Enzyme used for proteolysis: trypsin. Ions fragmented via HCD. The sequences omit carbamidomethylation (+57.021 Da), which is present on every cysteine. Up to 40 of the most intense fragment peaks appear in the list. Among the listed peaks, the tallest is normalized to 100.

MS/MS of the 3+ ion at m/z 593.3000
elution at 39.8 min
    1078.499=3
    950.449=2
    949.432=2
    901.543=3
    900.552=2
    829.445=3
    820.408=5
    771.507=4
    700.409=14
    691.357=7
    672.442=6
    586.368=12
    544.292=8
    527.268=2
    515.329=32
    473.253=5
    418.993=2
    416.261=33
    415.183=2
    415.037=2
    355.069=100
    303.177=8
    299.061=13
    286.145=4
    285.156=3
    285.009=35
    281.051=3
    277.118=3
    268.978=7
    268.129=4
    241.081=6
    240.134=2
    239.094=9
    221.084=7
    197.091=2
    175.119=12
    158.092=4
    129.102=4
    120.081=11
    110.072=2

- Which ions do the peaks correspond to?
  120.081 [immonium F], 158.092 [y1-17], 175.119 [y1], 277.118 [internal FE], 285.156 [internal NVA], 303.177 [y2], 416.261 [y3], 473.253 [b4], 515.329 [y4], 527.268 [b5-17], 544.292 [b5], 586.368 [y5], 691.357 [b6], 700.409 [y6], 820.408 [b7], 829.445 [y7], 949.432 [b8], 1078.499 [b9]

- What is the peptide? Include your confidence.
  1. KMNVAFEEQ(+0.98)NAVLQR	98%

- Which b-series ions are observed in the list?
  b4, b5, b6, b7, b8 and b9.

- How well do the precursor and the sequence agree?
  The m/z calculates to 593.3016, so the error is -2.6 ppm.

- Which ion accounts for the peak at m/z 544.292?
  m/z 544.292 = b5; the first 5 residues (KMNVA), charge 1+.